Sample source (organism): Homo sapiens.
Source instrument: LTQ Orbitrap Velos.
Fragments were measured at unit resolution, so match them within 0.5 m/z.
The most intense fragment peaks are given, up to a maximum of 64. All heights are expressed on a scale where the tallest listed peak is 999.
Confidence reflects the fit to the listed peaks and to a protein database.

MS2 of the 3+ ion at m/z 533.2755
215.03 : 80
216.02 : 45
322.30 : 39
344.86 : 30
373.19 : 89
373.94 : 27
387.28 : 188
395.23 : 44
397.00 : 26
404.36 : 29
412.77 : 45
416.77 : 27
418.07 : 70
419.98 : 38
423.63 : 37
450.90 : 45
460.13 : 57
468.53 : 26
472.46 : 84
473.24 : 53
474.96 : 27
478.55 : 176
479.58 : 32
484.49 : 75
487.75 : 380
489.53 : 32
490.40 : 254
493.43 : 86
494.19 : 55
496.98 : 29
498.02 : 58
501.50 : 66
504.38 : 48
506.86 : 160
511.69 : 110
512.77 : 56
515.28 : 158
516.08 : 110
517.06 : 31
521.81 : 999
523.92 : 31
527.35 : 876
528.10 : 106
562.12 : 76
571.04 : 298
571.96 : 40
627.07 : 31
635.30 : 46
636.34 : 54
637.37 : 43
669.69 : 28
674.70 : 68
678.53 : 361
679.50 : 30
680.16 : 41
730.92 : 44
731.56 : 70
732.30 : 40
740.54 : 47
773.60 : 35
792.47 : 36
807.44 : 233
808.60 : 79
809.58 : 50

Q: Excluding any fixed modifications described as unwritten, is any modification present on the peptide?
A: Yes, the peptide bears carbamidomethylation on C10.

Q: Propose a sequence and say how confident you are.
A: ELSKPVHGSC[+57.0215]RNIT (confidence 99%)

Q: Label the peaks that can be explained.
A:
  521.81 y9^2
  527.35 parent-H2O^3
  678.53 y12^2
  571.04 y10^2
  490.40 y13^3
  807.44 y7
  387.28 b7-H2O^2
  215.03 a2 or y2-H2O
  808.60 y7 M+1

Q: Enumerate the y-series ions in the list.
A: y7, y9, y10, y12 and y13.